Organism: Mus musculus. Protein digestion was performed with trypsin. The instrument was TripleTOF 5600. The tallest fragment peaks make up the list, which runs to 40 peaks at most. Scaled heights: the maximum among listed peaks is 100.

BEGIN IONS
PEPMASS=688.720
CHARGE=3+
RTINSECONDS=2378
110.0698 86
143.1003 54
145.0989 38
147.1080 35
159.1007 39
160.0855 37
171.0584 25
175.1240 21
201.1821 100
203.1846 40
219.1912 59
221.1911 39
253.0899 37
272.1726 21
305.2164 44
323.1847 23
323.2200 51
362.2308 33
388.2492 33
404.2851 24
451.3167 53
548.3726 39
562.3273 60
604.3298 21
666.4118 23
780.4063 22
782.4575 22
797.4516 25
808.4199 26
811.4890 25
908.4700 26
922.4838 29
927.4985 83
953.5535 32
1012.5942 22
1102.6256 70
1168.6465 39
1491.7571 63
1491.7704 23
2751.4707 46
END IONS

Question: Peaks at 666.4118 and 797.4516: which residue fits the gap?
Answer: Here the gap is 131.0398, a match for methionine (M) with its residue mass of 131.0405.

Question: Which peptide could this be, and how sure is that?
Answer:
- (itraq8)-WAHLDIAGVMTNK(itraq8) (confidence 99%)

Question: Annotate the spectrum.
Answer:
451.32	y1 +K(itraq8)
666.41	y3 +TN
797.45	y4 +M
953.55	y6 +GV
562.33	b2 +(itraq8)-WA
927.50	b5 +HLD
1168.65	b8 +IAG
110.07	imm H

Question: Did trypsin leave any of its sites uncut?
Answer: The peptide contains none.

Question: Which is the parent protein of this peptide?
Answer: Cytosol aminopeptidase (Lap3, Q9CPY7), residues 477 to 489.

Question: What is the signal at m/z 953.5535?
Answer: m/z 953.5535 is labelled y6, which refers to the last 6 residues (GVMTNK), charge 1+.